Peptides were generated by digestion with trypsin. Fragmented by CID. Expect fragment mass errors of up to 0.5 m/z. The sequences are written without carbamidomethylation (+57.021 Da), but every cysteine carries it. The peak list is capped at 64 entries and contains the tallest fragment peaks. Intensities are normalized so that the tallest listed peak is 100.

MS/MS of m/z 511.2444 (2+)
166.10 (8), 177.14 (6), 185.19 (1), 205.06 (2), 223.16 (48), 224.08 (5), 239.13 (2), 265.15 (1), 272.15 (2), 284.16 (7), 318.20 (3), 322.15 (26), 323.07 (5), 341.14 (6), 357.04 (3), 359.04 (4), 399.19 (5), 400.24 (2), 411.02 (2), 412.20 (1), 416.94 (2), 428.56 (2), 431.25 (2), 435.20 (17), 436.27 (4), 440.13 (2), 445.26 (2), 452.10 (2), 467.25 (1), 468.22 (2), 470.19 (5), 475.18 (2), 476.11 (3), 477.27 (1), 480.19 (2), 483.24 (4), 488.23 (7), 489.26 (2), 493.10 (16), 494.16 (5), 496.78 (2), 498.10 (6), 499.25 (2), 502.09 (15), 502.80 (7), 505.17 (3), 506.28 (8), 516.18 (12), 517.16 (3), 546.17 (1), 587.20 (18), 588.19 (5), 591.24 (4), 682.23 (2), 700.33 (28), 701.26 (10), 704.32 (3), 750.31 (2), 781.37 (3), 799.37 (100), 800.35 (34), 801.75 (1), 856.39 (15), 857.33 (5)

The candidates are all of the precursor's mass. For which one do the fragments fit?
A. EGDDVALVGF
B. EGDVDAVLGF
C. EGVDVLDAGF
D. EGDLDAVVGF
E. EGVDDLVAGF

Final answer: A, EGDDVALVGF. b and y ions that find a matching peak: 11 for A, 8 for B, 4 for C, 6 for D and 6 for E.

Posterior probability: 99%
Marked peaks:
- 166.10: y1
- 223.16: y2
- 284.16: b3-H2O
- 322.15: y3
- 399.19: b4-H2O
- 400.24: b4-H2O 13C
- 435.20: y4
- 436.27: y4 13C
- 498.10: b5-H2O
- 499.25: b5-H2O 13C
- 502.09: precursor-H2O^2
- 506.28: y5
- 516.18: b5
- 517.16: b5 13C
- 587.20: b6
- 588.19: b6 13C
- 700.33: b7
- 701.26: b7 13C
- 781.37: b8-H2O
- 799.37: b8
- 800.35: b8 13C
- 856.39: b9
- 857.33: b9 13C